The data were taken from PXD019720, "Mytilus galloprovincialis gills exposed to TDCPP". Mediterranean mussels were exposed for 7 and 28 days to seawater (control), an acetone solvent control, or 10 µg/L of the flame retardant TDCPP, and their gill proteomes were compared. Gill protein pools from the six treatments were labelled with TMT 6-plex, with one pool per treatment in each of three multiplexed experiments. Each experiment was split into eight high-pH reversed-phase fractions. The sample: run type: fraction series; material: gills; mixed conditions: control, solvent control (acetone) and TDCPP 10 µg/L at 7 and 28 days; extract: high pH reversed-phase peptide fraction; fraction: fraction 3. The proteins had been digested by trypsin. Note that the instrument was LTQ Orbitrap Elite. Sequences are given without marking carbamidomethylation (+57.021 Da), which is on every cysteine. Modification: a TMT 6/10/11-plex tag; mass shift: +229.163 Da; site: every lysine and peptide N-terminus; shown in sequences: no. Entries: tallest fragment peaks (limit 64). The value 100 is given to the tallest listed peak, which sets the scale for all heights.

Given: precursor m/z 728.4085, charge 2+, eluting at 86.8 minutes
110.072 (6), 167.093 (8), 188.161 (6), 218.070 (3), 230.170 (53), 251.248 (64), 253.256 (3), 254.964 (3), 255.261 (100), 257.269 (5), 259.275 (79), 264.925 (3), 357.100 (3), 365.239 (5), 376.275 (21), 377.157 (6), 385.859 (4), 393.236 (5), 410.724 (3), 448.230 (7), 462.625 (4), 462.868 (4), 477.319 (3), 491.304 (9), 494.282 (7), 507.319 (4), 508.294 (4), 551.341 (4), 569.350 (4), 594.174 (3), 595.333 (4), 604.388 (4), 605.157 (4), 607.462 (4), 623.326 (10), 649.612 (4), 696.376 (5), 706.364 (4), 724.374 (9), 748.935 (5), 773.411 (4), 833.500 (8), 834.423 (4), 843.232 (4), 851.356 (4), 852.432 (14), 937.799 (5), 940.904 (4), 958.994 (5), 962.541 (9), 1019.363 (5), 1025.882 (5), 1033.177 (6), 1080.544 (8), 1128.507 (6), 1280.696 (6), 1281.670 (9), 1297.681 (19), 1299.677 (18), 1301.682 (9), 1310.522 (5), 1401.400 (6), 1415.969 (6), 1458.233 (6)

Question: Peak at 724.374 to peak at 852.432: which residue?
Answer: A difference of 128.058 is observed; it matches glutamine (Q), residue mass 128.059.

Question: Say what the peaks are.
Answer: 376.275: y1; 491.304: y2; 604.388: y3; 833.500: y5; 962.541: y6; 393.236: b1; 494.282: b2; 623.326: b3; 724.374: b4; 852.432: b5; 1080.544: b7; 706.364: b4-H2O; 834.423: b5-H2O; 365.239: a1; 595.333: a3; 696.376: a4; 230.170: whole tag

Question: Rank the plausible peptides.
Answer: YTETQLDK (0.99)